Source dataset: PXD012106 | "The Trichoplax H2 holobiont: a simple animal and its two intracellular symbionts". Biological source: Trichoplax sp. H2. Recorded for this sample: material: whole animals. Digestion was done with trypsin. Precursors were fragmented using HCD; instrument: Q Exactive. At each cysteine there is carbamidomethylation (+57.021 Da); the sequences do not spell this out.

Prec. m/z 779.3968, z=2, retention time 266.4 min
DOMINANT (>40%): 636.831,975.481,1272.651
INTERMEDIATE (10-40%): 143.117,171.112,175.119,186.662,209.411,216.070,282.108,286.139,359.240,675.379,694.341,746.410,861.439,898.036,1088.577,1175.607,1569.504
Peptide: VADPSINDASTQAIR
Confidence: 99%
Modified residues: none | Molecular formula: C64H108N20O25 | Error: -0.3 ppm | Explained intensity: 83% | Backbone bonds with an ion: 10 of 14 | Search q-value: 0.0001 | Protein match: Caffeoyl-CoA O-methyltransferase (TRIADDRAFT_38523, B3SD90) | Location: 173-187
What each peak is: 143.12 = a2, 171.11 = b2, 175.12 = y1, 286.14 = b3, 359.24 = y3, 636.83 = y12^2, 675.38 = y6, 694.34 = y13^2, 746.41 = y7, 861.44 = y8, 975.48 = y9, 1088.58 = y10, 1175.61 = y11, 1272.65 = y12